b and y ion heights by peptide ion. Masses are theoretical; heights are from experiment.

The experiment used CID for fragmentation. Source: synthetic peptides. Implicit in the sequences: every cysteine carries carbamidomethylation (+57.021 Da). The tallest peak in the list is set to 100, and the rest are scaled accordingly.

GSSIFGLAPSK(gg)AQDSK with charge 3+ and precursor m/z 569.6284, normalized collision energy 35
234.145 : 6 y2
345.177 : 6 b4
439.222 : 2 y7^2
477.230 : 2 y4
487.749 : 54 y8^2
492.245 : 9 b5
523.267 : 23 y9^2
548.267 : 6 y5
549.267 : 3 b6
580.309 : 4 b11^2
608.320 : 70 y11^2
662.351 : 5 b7
681.854 : 100 y12^2
733.388 : 8 b8
737.370 : 3 b14^2
738.396 : 13 y13^2
780.886 : 1 b15^2
781.912 : 52 y14^2
790.405 : 1 y6
974.490 : 2 y8

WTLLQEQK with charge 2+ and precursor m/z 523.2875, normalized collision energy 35
275.171 : 7 y2
288.134 : 21 b2
379.724 : 2 y6^2
401.218 : 4 b3
404.214 : 13 y3
514.302 : 100 b4
532.273 : 19 y4
642.361 : 4 b5
645.357 : 34 y5
758.441 : 81 y6
771.404 : 4 b6
859.488 : 13 y7
899.462 : 5 b7

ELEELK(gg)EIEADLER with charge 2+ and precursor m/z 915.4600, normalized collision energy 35
304.162 : 7 y2
372.177 : 11 b3
417.246 : 34 y3
501.219 : 5 b4
532.273 : 34 y4
549.787 : 2 b8^2
603.310 : 68 y5
608.812 : 9 y9^2
614.303 : 21 b5
665.354 : 13 y10^2
707.341 : 2 b11^2
729.875 : 12 y11^2
732.352 : 92 y6
763.883 : 1 b12^2
794.397 : 22 y12^2
828.404 : 3 b13^2
845.436 : 58 y7
850.939 : 10 y13^2
856.441 : 25 b6
974.479 : 100 y8
985.484 : 13 b7
1098.568 : 26 b8
1216.617 : 58 y9
1227.610 : 20 b9
1298.647 : 11 b10
1329.701 : 17 y10
1413.674 : 11 b11
1458.743 : 7 y11
1526.758 : 6 b12
1587.786 : 2 y12
1655.801 : 6 b13

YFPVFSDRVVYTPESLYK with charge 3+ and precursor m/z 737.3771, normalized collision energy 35
311.139 : 7 b2
556.282 : 7 b9^2
605.816 : 4 b10^2
687.348 : 3 b11^2
778.901 : 3 y13^2
837.435 : 3 y7
852.436 : 10 y14^2
901.970 : 2 y15^2
950.978 : 100 b16^2
1000.499 : 7 y8
1099.567 : 1 y9
1111.557 : 1 b9

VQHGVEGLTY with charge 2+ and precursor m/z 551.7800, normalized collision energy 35
182.081 : 22 y1
228.134 : 2 b2
283.129 : 70 y2
365.193 : 4 b3
396.213 : 4 y3
410.719 : 4 b8^2
422.215 : 1 b4
438.217 : 14 y8^2
453.234 : 5 y4
461.243 : 75 b9^2
502.246 : 1 y9^2
521.283 : 21 b5
582.277 : 12 y5
650.326 : 20 b6
707.347 : 7 b7
738.367 : 1 y7
820.431 : 100 b8
875.426 : 2 y8
921.479 : 46 b9

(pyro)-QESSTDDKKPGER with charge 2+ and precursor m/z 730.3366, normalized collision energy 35
241.082 : 1 b2
328.114 : 7 b3
357.716 : 3 y6^2
361.183 : 2 y3
415.146 : 16 b4
458.236 : 100 y4
516.194 : 3 b5
523.267 : 6 y9^2
586.331 : 37 y5
610.299 : 13 y11^2
631.221 : 3 b6
714.426 : 64 y6
746.247 : 3 b7
829.453 : 25 y7
944.480 : 7 y8
1002.437 : 44 b9
1045.527 : 2 y9
1099.490 : 2 b10
1285.554 : 10 b12

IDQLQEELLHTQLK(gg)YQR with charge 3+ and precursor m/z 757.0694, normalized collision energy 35
229.118 : 3 b2
303.178 : 7 y2
354.693 : 4 y4^2
357.177 : 24 b3
411.235 : 3 y5^2
466.241 : 17 y3
470.261 : 16 b4
475.264 : 2 y6^2
525.788 : 4 y7^2
594.318 : 33 y8^2
598.320 : 10 b5
610.320 : 9 b10^2
650.860 : 26 y9^2
660.843 : 4 b11^2
707.402 : 39 y10^2
708.379 : 17 y4
724.873 : 12 b12^2
727.362 : 9 b6
771.923 : 21 y11^2
781.415 : 4 b13^2
821.463 : 12 y5
836.444 : 46 y12^2
856.405 : 5 b7
900.474 : 100 y13^2
902.484 : 12 b14^2
949.521 : 3 y6
957.016 : 47 y14^2
969.489 : 4 b8
984.015 : 3 b15^2
1021.045 : 37 y15^2
1048.045 : 8 b16^2
1050.569 : 6 y7
1078.558 : 18 y16^2
1082.573 : 4 b9
1187.628 : 2 y8
1219.632 : 1 b10

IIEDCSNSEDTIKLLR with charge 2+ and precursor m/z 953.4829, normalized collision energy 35
288.203 : 5 y2
401.287 : 18 y3
471.245 : 3 b4
529.382 : 33 y4
631.276 : 3 b5
642.466 : 13 y5
718.308 : 95 b6
743.514 : 55 y6
753.343 : 3 b13^2
775.878 : 68 y13^2
832.351 : 10 b7
840.399 : 100 y14^2
858.541 : 30 y7
866.427 : 3 b15^2
896.941 : 28 y15^2
919.383 : 3 b8
987.583 : 20 y8
1048.425 : 7 b9
1074.615 : 28 y9
1163.452 : 17 b10
1188.658 : 25 y10
1264.500 : 5 b11
1275.690 : 35 y11
1377.584 : 7 b12
1435.721 : 18 y12
1505.679 : 2 b13
1550.748 : 10 y13
1618.763 : 8 b14
1679.791 : 8 y14
1731.847 : 8 b15

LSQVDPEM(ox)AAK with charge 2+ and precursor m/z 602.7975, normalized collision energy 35
201.123 : 1 b2
289.187 : 2 y3
329.182 : 13 b3
331.663 : 5 y6^2
389.176 : 4 y7^2
428.250 : 23 b4
436.222 : 3 y4
502.740 : 39 y9^2
543.277 : 33 b5
546.255 : 18 y10^2
565.265 : 1 y5
662.318 : 65 y6
769.373 : 1 b7
777.345 : 100 y7
876.413 : 53 y8
916.408 : 2 b8
987.445 : 4 b9
1004.472 : 6 y9
1058.482 : 9 b10
1091.504 : 2 y10

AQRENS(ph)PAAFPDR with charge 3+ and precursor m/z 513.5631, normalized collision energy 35
175.119 : 7 y1
194.103 : 3 y3^2
200.103 : 4 b2
267.637 : 10 y4^2
290.146 : 2 y2
300.148 : 1 b5^2
303.156 : 3 y5^2
338.674 : 1 y6^2
356.204 : 6 b3
383.648 : 18 b6^2
387.199 : 100 y3
432.174 : 5 b7^2
467.693 : 18 b8^2
470.700 : 10 y8^2
485.247 : 10 b4
503.211 : 21 b9^2
527.721 : 34 y9^2
534.267 : 68 y4
576.745 : 14 b10^2
592.243 : 3 y10^2
599.290 : 12 b5
605.304 : 71 y5
625.272 : 4 b11^2
670.293 : 30 y11^2
676.341 : 10 y6
682.785 : 6 b12^2
734.322 : 1 y12^2
766.288 : 5 b6
773.394 : 5 y7
934.378 : 1 b8
1005.415 : 2 b9

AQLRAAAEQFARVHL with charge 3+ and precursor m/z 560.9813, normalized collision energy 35
200.103 : 3 b2
269.161 : 5 y2
270.666 : 1 b5^2
298.187 : 1 y5^2
306.185 : 2 b6^2
341.703 : 1 b7^2
368.229 : 1 y3
371.722 : 5 y6^2
406.225 : 7 b8^2
435.751 : 13 y7^2
469.288 : 3 b4
470.254 : 13 b9^2
500.272 : 4 y8^2
524.330 : 9 y4
535.791 : 3 y9^2
540.325 : 2 b5
543.788 : 7 b10^2
595.367 : 24 y5
611.362 : 8 b6
657.357 : 19 b12^2
682.399 : 15 b7
684.878 : 3 y12^2
706.891 : 100 b13^2
741.420 : 14 y13^2
742.436 : 31 y6
775.421 : 66 b14^2
811.442 : 24 b8
870.494 : 7 y7
939.501 : 10 b9

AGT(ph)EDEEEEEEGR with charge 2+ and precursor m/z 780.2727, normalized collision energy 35
232.140 : 21 y2
310.080 : 14 b3
361.183 : 43 y3
374.659 : 2 y6^2
439.122 : 12 b4
490.226 : 75 y4
503.702 : 2 y8^2
554.149 : 25 b5
619.268 : 75 y5
625.736 : 1 y10^2
683.192 : 9 b6
716.243 : 5 y11^2
744.754 : 7 y12^2
748.311 : 100 y6
812.235 : 10 b7
877.353 : 72 y7
941.277 : 9 b8
1006.396 : 58 y8
1070.320 : 11 b9
1121.423 : 71 y9
1199.362 : 12 b10
1250.465 : 21 y10
1328.405 : 14 b11
1385.426 : 2 b12

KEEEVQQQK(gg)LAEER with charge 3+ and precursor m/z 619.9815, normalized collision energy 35
175.119 : 3 y1
252.624 : 1 y4^2
258.145 : 9 b2
304.162 : 82 y2
308.153 : 1 b5^2
372.182 : 5 b6^2
387.187 : 5 b3
430.235 : 21 y6^2
433.204 : 43 y3
436.211 : 6 b7^2
494.265 : 11 y7^2
500.241 : 8 b8^2
504.241 : 100 y4
516.230 : 14 b4
558.294 : 13 y8^2
617.325 : 1 y5
671.857 : 18 y10^2
677.852 : 14 b10^2
713.370 : 11 b11^2
736.379 : 6 y11^2
743.357 : 40 b6
777.892 : 21 b12^2
800.900 : 20 y12^2
842.413 : 14 b13^2
859.463 : 47 y6
865.421 : 81 y13^2
871.416 : 23 b7
987.522 : 18 y7
999.474 : 22 b8
1115.580 : 7 y8
1243.639 : 2 y9

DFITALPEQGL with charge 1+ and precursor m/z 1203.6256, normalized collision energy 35
543.277 : 100 y5
548.271 : 3 b5
656.361 : 18 y6
661.356 : 18 b6
727.398 : 4 y7
828.446 : 7 y8
887.451 : 3 b8
941.530 : 4 y9
1015.509 : 19 b9
1072.531 : 16 b10
1088.599 : 1 y10